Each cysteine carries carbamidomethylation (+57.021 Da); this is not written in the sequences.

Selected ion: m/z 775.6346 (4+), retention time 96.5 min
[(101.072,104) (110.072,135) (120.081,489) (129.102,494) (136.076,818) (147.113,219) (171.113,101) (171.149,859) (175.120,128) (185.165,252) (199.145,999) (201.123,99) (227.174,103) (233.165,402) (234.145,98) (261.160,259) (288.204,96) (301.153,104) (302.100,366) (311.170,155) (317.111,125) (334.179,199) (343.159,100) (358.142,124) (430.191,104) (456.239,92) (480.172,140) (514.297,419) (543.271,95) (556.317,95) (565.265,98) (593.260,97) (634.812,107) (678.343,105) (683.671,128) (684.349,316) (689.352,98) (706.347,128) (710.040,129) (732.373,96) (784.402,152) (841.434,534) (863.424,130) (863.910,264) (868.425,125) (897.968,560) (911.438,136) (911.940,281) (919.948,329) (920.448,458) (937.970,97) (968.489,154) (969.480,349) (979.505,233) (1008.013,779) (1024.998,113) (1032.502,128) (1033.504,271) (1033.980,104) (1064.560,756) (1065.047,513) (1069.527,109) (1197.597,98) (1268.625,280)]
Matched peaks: 175.120 is y1 +R; 288.204 is y2 +I; 514.297 is y4 +PE; 456.239 is y11+++; 732.373 is y12++ +P; 919.948 is y15++ +IDM(+15.99); 969.480 is y16++ +V; 1033.504 is y17++ +Q; 689.352 is y17+++; 1197.597 is y21++; 979.505 is y27+++; 480.172 is b5; 593.260 is b6 +L; 706.347 is b7 +L; 911.438 is y15-NH3++; 1024.998 is y17-NH3++; 565.265 is a6; 678.343 is a7; 301.153 is internal TAQ; 317.111 is internal SGGD; 343.159 is internal GGDL; 101.072 is immonium Q; 110.072 is immonium H; 136.076 is immonium Y; 911.940 is y15-NH3++ isotope; 920.448 is y15++ isotope
Peptide matches:
  YSGGDLLGVTAQVIDM(+15.99)PHSYLNTHPEIR - 0.90
Elemental formula: C136H211N37O44S | Monoisotopic mass: 3098.5131 Da | Intensity explained: 32% | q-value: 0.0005 | Observed mass: 3098.509 Da | Stretches of unproven order: S2-D5, G8-A11, I14-M16, H18-H24, P25-E26

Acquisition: In terms of species, the sample is from Arabidopsis thaliana. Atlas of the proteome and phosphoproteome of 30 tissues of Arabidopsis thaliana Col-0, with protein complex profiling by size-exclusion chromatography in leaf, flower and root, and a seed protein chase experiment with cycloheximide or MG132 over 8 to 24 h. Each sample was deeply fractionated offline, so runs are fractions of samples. Sample conditions: strain: Columbia-0; genotype: wild type. The proteins underwent trypsin digestion. Fragment spectra were generated by HCD and measured on Q Exactive HF.